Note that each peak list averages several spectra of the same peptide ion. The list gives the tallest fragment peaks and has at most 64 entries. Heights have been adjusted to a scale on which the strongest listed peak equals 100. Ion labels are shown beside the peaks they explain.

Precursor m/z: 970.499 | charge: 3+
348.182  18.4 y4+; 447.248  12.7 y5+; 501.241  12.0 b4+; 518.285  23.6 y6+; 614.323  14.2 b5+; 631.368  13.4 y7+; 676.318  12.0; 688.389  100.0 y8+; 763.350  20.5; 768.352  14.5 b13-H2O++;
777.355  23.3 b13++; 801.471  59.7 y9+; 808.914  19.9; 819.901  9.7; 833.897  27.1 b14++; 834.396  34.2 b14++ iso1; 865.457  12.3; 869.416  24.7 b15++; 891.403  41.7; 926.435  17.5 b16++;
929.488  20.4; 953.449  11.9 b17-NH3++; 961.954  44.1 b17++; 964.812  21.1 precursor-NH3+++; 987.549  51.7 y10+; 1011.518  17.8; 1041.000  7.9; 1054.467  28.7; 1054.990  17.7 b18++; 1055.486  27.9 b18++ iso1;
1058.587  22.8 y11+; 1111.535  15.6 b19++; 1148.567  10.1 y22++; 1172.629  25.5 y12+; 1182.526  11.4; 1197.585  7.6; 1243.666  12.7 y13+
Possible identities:
  IMQQIDEDHTLTQLANAWLGIAVGGSK 0.99
Modified residues: none; Monoisotopic mass: 2908.4753 Da; Bonds covered: 13 of 26; Residues the ladder does not order: I1-Q4, D6-Q13, G24-K27

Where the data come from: This sample is of Zea mays origin. The data were collected using CID fragmentation.